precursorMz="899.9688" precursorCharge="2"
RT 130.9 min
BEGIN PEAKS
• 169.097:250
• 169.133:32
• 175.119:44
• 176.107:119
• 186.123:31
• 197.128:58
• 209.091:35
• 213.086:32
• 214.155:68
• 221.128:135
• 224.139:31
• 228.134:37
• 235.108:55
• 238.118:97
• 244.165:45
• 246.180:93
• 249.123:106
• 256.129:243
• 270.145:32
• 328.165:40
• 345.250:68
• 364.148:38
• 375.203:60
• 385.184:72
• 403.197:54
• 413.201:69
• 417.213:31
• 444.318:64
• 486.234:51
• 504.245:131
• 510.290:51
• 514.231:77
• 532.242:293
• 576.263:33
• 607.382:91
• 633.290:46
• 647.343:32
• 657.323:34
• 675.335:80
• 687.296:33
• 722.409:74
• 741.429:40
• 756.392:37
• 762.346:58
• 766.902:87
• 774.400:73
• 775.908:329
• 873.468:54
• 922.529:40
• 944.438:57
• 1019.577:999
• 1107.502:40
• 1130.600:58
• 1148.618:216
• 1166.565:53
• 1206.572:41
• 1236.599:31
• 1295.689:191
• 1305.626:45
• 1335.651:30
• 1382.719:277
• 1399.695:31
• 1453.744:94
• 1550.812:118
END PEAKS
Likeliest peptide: FTPASFEPSIDYVVVK
Posterior probability: 99%
PTMs: none | Mass error: +2.3 ppm | Share of listed intensity explained: 75% | Bonds covered: 11 of 15 | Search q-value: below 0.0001 | Species: Aquifex aeolicus | Observed mass: 1797.923 Da | Order not fixed by the main ion series: F1-T2, P3-A4, S9-I10, V15-K16
Marked peaks: 1019.577 -> y9, 775.908 -> y14++, 532.242 -> int. PASFE, 1382.719 -> y12, 169.097 -> int. PA, 256.129 -> int. PAS, 1148.618 -> y10, 1295.689 -> y11, 221.128 -> a2, 504.245 -> b5, 1550.812 -> y14, 249.123 -> b2, 238.118 -> int. PAS-H2O, 246.180 -> y2, 607.382 -> y5, 766.902 -> y14-H2O++, 675.335 -> int. PSIDYV, 722.409 -> y6, 413.201 -> int. PSID, 345.250 -> y3, 444.318 -> y4, 1130.600 -> y10-H2O, 762.346 -> b7-H2O, 235.108 -> int. SF, 403.197 -> int. PASF, 486.234 -> b5-H2O, 510.290 -> y9++, 922.529 -> y8, 328.165 -> b3-H2O, 364.148 -> int. SFE, 576.263 -> int. PSIDY, 270.145 -> int. TPA, 417.213 -> b4

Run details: The sample material stems from Aquifex aeolicus. The sample: strain: VF5; material: cells; medium: SME mineral medium with H2/CO2 and thiosulfate; time: late exponential phase; extract: soluble fraction. The digest was prepared with trypsin. Acquisition details: instrument Q Exactive, fragmentation HCD.